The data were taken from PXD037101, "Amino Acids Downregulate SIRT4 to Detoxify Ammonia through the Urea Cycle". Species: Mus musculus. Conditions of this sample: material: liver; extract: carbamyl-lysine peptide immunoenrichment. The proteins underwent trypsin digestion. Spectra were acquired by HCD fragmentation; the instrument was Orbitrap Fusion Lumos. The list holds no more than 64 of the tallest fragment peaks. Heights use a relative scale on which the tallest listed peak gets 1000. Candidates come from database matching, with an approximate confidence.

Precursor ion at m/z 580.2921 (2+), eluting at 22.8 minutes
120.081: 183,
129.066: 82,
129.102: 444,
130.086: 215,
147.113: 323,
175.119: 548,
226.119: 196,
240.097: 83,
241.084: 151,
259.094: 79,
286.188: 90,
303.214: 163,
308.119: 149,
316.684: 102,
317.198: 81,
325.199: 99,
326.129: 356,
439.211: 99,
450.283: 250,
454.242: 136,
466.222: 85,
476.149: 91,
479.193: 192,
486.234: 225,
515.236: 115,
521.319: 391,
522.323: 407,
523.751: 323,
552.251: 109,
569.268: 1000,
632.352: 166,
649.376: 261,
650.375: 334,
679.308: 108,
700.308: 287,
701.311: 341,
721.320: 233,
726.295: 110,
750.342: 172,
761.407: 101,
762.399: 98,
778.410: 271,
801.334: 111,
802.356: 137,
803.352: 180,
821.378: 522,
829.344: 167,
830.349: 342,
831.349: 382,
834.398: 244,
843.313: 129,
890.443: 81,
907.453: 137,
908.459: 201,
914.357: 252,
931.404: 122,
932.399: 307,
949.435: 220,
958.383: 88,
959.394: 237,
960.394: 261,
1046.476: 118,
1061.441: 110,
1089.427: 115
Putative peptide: IPQAATVC[Carbamidomethyl]GDK, 99%
Modifications: carbamidomethylation on C8 | Elemental formula: C48H82N14O17S | Calculated mass: 1158.5703 Da | Precursor error: -0.6 ppm | Protein match: Protein transport protein Sec16B (Sec16b, Q91XT4) | Protein's organism: Mus musculus | Precursor neutral mass: 1158.570 Da
Interpreted peaks:
120.081: 183 "unassigned",
129.066: 82 "unassigned",
129.102: 444 "y1-H2O",
130.086: 215 "y1-NH3",
147.113: 323 "y1",
175.119: 548 "unassigned",
226.119: 196 "unassigned",
240.097: 83 "unassigned",
241.084: 151 "unassigned",
259.094: 79 "unassigned",
286.188: 90 "unassigned",
303.214: 163 "unassigned",
308.119: 149 "unassigned",
316.684: 102 "unassigned",
317.198: 81 "unassigned",
325.199: 99 "unassigned",
326.129: 356 "unassigned",
439.211: 99 "unassigned",
450.283: 250 "unassigned",
454.242: 136 "unassigned",
466.222: 85 "y9-H2O^2",
476.149: 91 "unassigned",
479.193: 192 "y4",
486.234: 225 "unassigned",
515.236: 115 "y10-NH3^2",
521.319: 391 "unassigned",
522.323: 407 "unassigned",
523.751: 323 "y10^2",
552.251: 109 "unassigned",
569.268: 1000 "unassigned",
632.352: 166 "unassigned",
649.376: 261 "unassigned",
650.375: 334 "unassigned",
679.308: 108 "y6",
700.308: 287 "unassigned",
701.311: 341 "unassigned",
721.320: 233 "unassigned",
726.295: 110 "unassigned",
750.342: 172 "y7",
761.407: 101 "unassigned",
762.399: 98 "unassigned",
778.410: 271 "unassigned",
801.334: 111 "unassigned",
802.356: 137 "unassigned",
803.352: 180 "unassigned",
821.378: 522 "y8",
829.344: 167 "unassigned",
830.349: 342 "unassigned",
831.349: 382 "unassigned",
834.398: 244 "unassigned",
843.313: 129 "unassigned",
890.443: 81 "unassigned",
907.453: 137 "unassigned",
908.459: 201 "unassigned",
914.357: 252 "unassigned",
931.404: 122 "unassigned",
932.399: 307 "y9-NH3",
949.435: 220 "y9",
958.383: 88 "unassigned",
959.394: 237 "unassigned",
960.394: 261 "unassigned",
1046.476: 118 "y10",
1061.441: 110 "unassigned",
1089.427: 115 "unassigned"
Probable second peptide in the scan: RPAEDMEEEQAFKR, charge 3, m/z 579.27; its peaks: 175.119 [y1], 303.214 [y2], 325.199 [b3], 450.283 [y3], 454.242 [b4], 521.319 [y4], 569.268 [b5], 649.376 [y5], 700.308 [b6], 829.344 [b7]